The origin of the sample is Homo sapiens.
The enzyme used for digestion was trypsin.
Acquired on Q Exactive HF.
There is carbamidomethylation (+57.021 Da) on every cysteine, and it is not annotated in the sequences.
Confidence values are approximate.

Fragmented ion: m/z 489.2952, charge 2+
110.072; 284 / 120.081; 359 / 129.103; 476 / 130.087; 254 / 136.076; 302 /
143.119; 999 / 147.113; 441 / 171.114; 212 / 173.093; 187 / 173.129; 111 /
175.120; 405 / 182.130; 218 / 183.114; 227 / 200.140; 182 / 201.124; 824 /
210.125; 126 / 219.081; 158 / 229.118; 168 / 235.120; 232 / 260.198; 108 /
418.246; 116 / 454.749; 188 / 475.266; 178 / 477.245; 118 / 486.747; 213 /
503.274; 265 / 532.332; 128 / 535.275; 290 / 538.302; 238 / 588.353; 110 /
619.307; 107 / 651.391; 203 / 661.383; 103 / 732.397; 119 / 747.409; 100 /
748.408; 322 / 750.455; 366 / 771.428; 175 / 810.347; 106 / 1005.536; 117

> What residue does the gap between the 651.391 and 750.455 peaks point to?
The gap comes to 99.064. The residue that fits is valine (V), residue mass 99.068.

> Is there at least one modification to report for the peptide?
No, none.

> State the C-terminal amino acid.
Arginine (R).

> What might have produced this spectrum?
QVVLYSIR
ID confidence: 0.98

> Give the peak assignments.
| m/z | ion |
|---|---|
| 136.076 | Y immonium |
| 175.120 | y1 |
| 200.140 | a2 |
| 210.125 | b2-H2O |
| 538.302 | y4 |
| 651.391 | y5 |
| 750.455 | y6 |

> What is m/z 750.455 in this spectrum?
m/z 750.455, ion y6, the last 6 residues (VLYSIR), charge 1+.